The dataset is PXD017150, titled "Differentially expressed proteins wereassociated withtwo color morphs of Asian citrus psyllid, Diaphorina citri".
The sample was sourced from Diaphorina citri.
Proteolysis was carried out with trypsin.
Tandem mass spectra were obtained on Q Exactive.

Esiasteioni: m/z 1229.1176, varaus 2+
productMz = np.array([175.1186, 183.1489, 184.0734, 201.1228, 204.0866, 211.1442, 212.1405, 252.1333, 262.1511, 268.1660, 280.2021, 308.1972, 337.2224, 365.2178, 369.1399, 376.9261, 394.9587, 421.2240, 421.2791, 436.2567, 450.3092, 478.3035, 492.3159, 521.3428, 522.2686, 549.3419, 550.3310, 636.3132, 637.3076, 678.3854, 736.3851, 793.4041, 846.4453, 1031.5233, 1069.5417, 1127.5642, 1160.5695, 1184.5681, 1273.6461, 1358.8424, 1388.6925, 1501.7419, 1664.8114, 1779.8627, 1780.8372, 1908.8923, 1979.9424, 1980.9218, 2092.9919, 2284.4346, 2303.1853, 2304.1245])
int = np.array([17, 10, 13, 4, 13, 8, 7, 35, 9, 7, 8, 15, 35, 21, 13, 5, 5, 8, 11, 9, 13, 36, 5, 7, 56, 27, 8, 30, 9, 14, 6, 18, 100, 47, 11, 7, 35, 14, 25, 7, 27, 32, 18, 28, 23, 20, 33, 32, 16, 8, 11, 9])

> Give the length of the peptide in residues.
Number of residues: 22.

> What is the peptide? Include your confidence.
GPPILAEDYLDIEGQPINPYSR (confident)

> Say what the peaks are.
175.1186 → y1
262.1511 → y2
522.2686 → y4
636.3132 → y5
846.4453 → y7
1031.5233 → y9
1160.5695 → y10
1273.6461 → y11
1388.6925 → y12
1501.7419 → y13
1664.8114 → y14
1779.8627 → y15
1908.8923 → y16
1979.9424 → y17
2092.9919 → y18
2303.1853 → y20
252.1333 → b3
365.2178 → b4
478.3035 → b5
549.3419 → b6
678.3854 → b7
793.4041 → b8
1069.5417 → b10
1184.5681 → b11
337.2224 → a4
450.3092 → a5
521.3428 → a6
183.1489 → PI-CO internal
211.1442 → PI internal
308.1972 → PPI internal
421.2791 → PPIL internal
492.3159 → PPILA internal

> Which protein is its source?
V-type proton ATPase subunit B isoform X1 (LOC103514746, A0A3Q0J4U1), residues 123 to 144.

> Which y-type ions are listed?
y1, y2, y4, y5, y7, y9, y10, y11, y12, y13, y14, y15, y16, y17, y18 and y20.

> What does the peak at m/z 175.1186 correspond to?
m/z 175.1186 is due to y1, that is, the last residue (R), charge 1+.